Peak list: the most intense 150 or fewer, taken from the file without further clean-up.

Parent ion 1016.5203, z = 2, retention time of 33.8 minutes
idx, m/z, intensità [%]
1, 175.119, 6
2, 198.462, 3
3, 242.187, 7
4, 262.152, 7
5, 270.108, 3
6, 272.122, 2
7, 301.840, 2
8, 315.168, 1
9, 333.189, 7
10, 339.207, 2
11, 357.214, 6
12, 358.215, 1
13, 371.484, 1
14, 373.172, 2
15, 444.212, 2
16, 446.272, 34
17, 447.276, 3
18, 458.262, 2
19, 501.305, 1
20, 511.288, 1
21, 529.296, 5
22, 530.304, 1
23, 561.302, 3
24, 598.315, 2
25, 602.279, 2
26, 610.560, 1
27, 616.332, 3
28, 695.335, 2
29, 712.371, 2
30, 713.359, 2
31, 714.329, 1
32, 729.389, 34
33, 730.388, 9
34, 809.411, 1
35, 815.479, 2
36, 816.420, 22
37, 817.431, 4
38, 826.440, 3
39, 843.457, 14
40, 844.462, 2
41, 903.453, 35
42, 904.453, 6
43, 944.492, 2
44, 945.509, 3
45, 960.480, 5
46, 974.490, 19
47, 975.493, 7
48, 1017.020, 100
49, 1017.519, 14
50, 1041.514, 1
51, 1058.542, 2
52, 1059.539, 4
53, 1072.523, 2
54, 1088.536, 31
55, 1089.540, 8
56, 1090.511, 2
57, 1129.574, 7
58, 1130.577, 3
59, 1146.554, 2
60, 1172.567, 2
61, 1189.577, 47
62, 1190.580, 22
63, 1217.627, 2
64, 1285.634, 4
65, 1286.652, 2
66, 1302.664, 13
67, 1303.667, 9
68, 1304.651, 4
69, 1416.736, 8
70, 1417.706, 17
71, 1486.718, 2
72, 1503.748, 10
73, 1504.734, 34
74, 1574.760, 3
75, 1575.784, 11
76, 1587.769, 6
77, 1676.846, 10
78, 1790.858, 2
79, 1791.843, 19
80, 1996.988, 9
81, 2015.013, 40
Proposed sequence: LKDTASNLTNASSPADLASR
Match confidence: 99%
Formula: C83H142N26O33
Calculated mass: 2031.0233 Da
Precursor mass error: +1.4 ppm
Matched intensity: 56%
Backbone bonds with an ion: 17 of 19
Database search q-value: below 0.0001
From protein: LEA domain protein (SMACR_05938, A0A8S8ZK75)
Species: Sordaria macrospora
Order not fixed by the main ion series: L1-K2, P14-A15
Peak annotations: 175.119 is y1, 262.152 is y2, 333.189 is y3, 446.272 is y4, 561.302 is y5, 729.389 is y7, 816.420 is y8, 903.453 is y9, 974.490 is y10, 1088.536 is y11, 1189.577 is y12, 1302.664 is y13, 1503.748 is y15, 1574.760 is y16, 1790.858 is y18, 242.187 is b2, 357.214 is b3, 458.262 is b4, 529.296 is b5, 616.332 is b6, 843.457 is b8, 944.492 is b9, 1058.542 is b10, 1129.574 is b11, 1172.567 is y12-NH3, 1486.718 is y15-NH3, 339.207 is b3-H2O, 511.288 is b5-H2O, 598.315 is b6-H2O, 712.371 is b7-H2O, 826.440 is b8-NH3, 1041.514 is b10-NH3, 1285.634 is b13-H2O, 501.305 is a5, 272.122 is internal SSP, 315.168 is internal SNL, 358.215 is b3 13C, 447.276 is y4 13C, 530.304 is b5 13C, 730.388 is y7 13C, 844.462 is b8 13C, 904.453 is y9 13C, 975.493 is y10 13C, 1089.540 is y11 13C, 1130.577 is b11 13C, 1190.580 is y12 13C, 1303.667 is y13 13C

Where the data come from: Sample: Sordaria macrospora. The sample: strain: R19027 (wild type); genotype: wild type; genome: PRJNA391581; material: mycelium; time: 7 days; medium: BMM liquid medium; method: trypsin digestion, pH 8. The protein sample was treated with trypsin for digestion.